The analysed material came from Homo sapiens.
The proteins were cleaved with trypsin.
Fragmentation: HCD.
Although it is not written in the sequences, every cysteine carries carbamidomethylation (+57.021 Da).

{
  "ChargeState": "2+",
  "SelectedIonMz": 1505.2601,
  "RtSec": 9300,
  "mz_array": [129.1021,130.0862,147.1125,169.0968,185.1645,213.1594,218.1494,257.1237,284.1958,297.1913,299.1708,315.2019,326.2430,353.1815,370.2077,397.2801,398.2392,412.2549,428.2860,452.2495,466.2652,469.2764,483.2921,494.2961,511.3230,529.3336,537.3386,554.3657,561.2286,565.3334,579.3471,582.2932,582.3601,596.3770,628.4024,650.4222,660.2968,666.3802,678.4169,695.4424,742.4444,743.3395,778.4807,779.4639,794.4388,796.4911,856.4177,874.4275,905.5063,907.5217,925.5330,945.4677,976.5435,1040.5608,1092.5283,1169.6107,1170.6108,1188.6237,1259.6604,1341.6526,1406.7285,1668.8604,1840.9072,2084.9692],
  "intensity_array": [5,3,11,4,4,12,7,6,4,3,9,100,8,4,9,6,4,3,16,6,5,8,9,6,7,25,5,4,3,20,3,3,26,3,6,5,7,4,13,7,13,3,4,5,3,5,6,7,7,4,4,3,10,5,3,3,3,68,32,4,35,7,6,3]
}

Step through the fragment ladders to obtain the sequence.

Neutral mass 3008.506 Da (precursor m/z 1505.2601, 2+).

y ions in order from the C-terminus, measured from water plus a proton (19.018):
y1 147.1125: +128.0947 = K
y2 218.1494: +71.0369 = A
y3 315.2019: +97.0525 = P
y4 428.2860: +113.0841 = L/I
y5 529.3336: +101.0476 = T
y6 628.4024: +99.0688 = V
y7 742.4444: +114.0420 = N
y8 905.5063: +163.0619 = Y
y9 976.5435: +71.0372 = A
y11 1188.6237: +212.0802 = a gap that could be D + P
y12 1259.6604: +71.0367 = A
y13 1406.7285: +147.0681 = F
y15 1668.8604: +262.1319 = a gap that could be V + Y
y17 1840.9072: +172.0468 = a gap that could be D + G
y19 2084.9692: +244.0620 = a gap that could be D + E
Subtracting the last y ion from MH+: 924.54 = an unread stretch

The b series is read from the N-terminus and starts from a proton (1.007):
b2 213.1594: +212.1521 = a gap that could be L/I + V
b3 326.2430: +113.0836 = L/I
b4 397.2801: +71.0371 = A
b5 511.3230: +114.0429 = N
b6 582.3601: +71.0371 = A
b7 695.4424: +113.0823 = L/I
b8 796.4911: +101.0487 = T
b9 925.5330: +129.0419 = E
b10 1040.5608: +115.0278 = D
b11 1169.6107: +129.0499 = E
b13 1341.6526: +172.0419 = a gap that could be D + G

What the steps support is <212.1521>LANALTEDE<172.0419><262.1319>FA<212.0802>AYNVTLPAK; they leave the rest open. L = Leu or Ile.

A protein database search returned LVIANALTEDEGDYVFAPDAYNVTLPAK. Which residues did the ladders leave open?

212.1521 Da is LV, whose residues add up to 212.152.
172.0419 Da is GD, whose residues add up to 172.048.
262.1319 Da is YV, whose residues add up to 262.132.
212.0802 Da is PD, whose residues add up to 212.080.
Whole peptide: calculated 3008.502 Da, measured 3008.506.

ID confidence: 0.99
Interpreted peaks: 315.20 -> y3 | 1188.62 -> y11 | 1406.73 -> y13 | 1259.66 -> y12 | 582.36 -> b6 | 529.33 -> y5 | 565.33 -> b6-NH3 | 428.29 -> y4 | 742.44 -> y7 | 678.42 -> b7-NH3 | 213.16 -> b2 | 147.11 -> y1 | 976.54 -> y9 | 370.21 -> internal IANA | 299.17 -> internal IAN | 326.24 -> b3 | 695.44 -> b7 | 1668.86 -> y15 | 905.51 -> y8 | 660.30 -> internal PDAYNV | 218.15 -> y2 | 511.32 -> b5 | 397.28 -> b4 | 1840.91 -> y17 | 628.40 -> y6 | 257.12 -> internal ANA | 494.30 -> b5-NH3 | 779.46 -> b8-NH3 | 1040.56 -> b10 | 796.49 -> b8 | 129.10 -> y1-H2O | 398.24 -> internal VIAN | 925.53 -> b9 | 778.48 -> b8-H2O | 907.52 -> b9-H2O | 554.37 -> a6 | 169.10 -> internal AP | 185.16 -> a2 | 1341.65 -> b13 | 284.20 -> internal VIA | 1170.61 -> y11-H2O | 297.19 -> y3-H2O | 561.23 -> internal PDAYN | 130.09 -> y1-NH3 | 1169.61 -> b11 | 2084.97 -> y19